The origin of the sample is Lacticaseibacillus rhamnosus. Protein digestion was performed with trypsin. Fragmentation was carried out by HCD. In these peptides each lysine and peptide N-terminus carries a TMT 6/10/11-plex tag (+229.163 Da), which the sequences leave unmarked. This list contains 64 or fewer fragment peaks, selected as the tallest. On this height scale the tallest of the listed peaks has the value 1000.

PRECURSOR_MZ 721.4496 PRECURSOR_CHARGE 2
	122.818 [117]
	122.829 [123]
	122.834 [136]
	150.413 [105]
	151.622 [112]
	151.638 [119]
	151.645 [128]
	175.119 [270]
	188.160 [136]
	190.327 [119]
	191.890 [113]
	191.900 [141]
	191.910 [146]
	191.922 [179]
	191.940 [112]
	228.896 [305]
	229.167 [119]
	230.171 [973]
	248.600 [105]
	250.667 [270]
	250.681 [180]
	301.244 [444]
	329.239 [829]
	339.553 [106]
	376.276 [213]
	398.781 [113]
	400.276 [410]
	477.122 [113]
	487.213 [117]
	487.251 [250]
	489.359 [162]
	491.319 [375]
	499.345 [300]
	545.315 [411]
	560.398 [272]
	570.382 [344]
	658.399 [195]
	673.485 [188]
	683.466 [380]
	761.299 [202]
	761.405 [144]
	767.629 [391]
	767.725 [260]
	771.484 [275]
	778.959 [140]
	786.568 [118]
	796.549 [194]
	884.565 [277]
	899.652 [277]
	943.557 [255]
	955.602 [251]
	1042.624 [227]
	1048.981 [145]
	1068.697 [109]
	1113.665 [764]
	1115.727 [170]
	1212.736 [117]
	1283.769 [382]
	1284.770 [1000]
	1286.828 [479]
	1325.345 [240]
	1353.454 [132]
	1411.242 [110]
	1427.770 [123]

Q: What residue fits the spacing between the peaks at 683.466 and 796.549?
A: The peaks are 113.083 apart, matching leucine or isoleucine (L/I) with residue mass 113.084.

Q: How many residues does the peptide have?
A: Residues: 11.

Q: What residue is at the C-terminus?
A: Residue: arginine (R).

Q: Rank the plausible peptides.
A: VAVALIEQLTR - 99%

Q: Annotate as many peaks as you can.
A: intact tag at 230.17, b1 at 329.24, y10 at 1113.67, a1 at 301.24, b2 at 400.28, b5 at 683.47, b4 at 570.38, b3 at 499.35, y1 at 175.12, y8 at 943.56, y9 at 1042.62, b6 at 796.55